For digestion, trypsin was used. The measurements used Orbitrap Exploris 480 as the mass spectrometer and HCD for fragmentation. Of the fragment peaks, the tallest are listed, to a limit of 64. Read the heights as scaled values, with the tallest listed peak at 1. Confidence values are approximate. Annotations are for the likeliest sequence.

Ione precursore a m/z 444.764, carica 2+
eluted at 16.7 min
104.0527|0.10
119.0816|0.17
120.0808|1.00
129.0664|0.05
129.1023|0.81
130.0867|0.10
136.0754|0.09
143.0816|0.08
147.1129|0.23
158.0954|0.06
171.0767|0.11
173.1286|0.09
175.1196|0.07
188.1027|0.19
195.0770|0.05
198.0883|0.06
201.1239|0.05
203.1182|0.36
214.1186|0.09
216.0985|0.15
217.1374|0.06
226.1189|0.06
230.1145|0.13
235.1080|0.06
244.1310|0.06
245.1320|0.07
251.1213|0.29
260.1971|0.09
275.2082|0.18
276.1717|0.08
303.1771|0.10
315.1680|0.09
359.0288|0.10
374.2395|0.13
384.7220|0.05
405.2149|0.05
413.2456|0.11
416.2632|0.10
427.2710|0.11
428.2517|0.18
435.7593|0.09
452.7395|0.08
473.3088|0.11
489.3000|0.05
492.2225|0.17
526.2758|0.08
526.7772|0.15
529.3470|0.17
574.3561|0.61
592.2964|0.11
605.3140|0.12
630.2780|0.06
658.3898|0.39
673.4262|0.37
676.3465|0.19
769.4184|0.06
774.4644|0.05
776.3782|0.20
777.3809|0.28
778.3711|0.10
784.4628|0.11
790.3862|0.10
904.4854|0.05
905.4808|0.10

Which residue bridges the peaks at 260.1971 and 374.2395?
Gap of 114.0424 observed, consistent with residue mass 114.0429 for asparagine (N).

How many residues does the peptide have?
Its length is 8 residues.

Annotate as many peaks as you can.
129.10 y1-H2O
574.36 y5
673.43 y6
147.11 y1
188.10 a2
428.25 internal TVNL
216.10 b2
374.24 y3
473.31 y4
130.09 y1-NH3
260.20 y2
315.17 b3
435.76 precursor-H2O²⁺
198.09 b2-H2O

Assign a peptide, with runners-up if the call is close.
NTVTVNLK, probability 0.99
Apparently also in the isolation window: TQELLGAR, charge 2, m/z 444.25; its peaks: y1 175.12, b2 230.11, y3 303.18, y4 416.26, y5 529.35, y6 658.39